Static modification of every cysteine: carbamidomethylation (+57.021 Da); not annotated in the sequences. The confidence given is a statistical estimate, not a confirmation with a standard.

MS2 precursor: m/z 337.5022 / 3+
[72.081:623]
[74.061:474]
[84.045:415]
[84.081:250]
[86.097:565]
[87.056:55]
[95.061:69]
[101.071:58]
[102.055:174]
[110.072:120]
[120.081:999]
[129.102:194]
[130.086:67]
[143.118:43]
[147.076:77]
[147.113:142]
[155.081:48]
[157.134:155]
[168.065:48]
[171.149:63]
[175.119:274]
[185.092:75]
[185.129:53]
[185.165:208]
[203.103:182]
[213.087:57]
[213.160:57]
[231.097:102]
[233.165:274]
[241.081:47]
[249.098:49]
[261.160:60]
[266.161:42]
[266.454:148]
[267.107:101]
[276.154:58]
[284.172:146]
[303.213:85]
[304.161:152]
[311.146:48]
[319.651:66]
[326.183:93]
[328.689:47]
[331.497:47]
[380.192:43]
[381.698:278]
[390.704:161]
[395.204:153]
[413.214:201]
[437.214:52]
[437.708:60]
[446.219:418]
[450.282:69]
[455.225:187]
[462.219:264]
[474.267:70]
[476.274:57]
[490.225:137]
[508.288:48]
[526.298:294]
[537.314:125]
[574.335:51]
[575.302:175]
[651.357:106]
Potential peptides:
1. TEENSFKR (confidence 99%)
Mods: none | Molecular formula: C42H67N13O16 | Monoisotopic mass: 1009.4829 Da | Backbone bonds with an ion: 7 of 7 | Protein: Kinetochore protein Nuf2 (NUF2, Q9BZD4) | Neutral mass: 1009.485 Da | Order not shown by the fragments: none
Fragment ions: y1 at 175.12 | y2 at 303.21 | y3 at 450.28 | y4 at 537.31 | y5 at 651.36 | y5++ at 326.18 | y6++ at 390.70 | y7++ at 455.23 | b2 at 231.10 | y6-H2O++ at 381.70 | y7-H2O++ at 446.22 | b2-H2O at 213.09 | a1 at 74.06 | a2 at 203.10 | parent-H2O+++ at 331.50 | immonium E-H2O at 84.05 | immonium K-NH3 at 84.08 | immonium N at 87.06 | immonium E at 102.06 | immonium F at 120.08

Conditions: The sample under study is from Homo sapiens. Sample conditions: material: glioblastoma cell line cells. Tandem mass spectra were obtained by HCD.